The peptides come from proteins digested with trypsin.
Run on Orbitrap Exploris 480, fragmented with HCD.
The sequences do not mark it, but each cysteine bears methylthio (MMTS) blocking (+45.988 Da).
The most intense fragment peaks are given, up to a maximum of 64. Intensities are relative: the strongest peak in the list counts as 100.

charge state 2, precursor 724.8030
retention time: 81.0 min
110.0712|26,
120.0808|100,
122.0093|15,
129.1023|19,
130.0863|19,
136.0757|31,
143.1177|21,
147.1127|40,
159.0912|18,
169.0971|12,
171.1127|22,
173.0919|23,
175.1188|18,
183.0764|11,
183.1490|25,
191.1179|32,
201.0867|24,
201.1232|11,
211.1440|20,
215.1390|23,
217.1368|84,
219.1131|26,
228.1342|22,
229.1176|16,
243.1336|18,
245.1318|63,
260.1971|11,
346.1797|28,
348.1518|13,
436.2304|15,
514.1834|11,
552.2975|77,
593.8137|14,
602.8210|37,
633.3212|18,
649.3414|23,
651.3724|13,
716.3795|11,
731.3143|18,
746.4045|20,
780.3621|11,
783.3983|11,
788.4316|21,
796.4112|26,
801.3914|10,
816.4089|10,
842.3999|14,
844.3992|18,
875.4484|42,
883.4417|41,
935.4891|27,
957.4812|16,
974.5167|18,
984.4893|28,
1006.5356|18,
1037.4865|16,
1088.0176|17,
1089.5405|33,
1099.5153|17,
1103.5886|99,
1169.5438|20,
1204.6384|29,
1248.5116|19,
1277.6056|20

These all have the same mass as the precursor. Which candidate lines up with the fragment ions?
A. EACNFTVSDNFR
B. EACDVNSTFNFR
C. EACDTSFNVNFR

Selected: C, EACDTSFNVNFR. Ion types: b and y; matched: 5 for A, 6 for B and 9 for C.

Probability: 0.99
Peaks accounted for: 120.08 Imm-F | 173.09 a2 | 175.12 y1 | 183.08 b2-H2O | 201.09 b2 | 436.23 y3 | 649.34 y5 | 796.41 y6 | 883.44 y7 | 984.49 y8 | 1099.52 y9 | 1248.51 y10